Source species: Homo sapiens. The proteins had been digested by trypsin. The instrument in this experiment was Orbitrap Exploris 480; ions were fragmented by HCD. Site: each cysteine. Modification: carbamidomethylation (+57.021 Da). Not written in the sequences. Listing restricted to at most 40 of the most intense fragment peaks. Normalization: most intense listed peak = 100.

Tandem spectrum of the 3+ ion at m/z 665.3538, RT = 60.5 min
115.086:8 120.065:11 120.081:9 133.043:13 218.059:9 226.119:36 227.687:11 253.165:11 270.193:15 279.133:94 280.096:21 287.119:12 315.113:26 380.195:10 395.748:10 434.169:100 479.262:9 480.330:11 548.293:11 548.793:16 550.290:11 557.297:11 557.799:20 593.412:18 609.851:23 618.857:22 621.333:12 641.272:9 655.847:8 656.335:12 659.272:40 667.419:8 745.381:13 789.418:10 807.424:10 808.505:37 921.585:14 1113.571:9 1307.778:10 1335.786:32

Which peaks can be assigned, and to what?
y(1)+ = 120.065; immonium C(cam) = 133.043; int. GC = 218.059; int. PQ = 226.119; b(2)-NH3+ = 253.165; b(2)+ = 270.193; y(2)+ = 280.096; int. PGC = 315.113; int. PQPG = 380.195; b(7)-H2O++ = 395.748; y(4)+ = 434.169; b(4)+ = 480.330; b(5)+ = 593.412; b(12)-H2O++ = 609.851; b(12)++ = 618.857; y(6)-H2O+ = 641.272; b(7)+ = 808.505; b(8)+ = 921.585; a(13)+ = 1307.778; b(13)+ = 1335.786

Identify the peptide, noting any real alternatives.
LRPLLSQLGGNSVPQPGCT
Confidence: almost certain

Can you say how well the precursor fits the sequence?
Against the calculated m/z of 665.3544, the error is -1.0 ppm.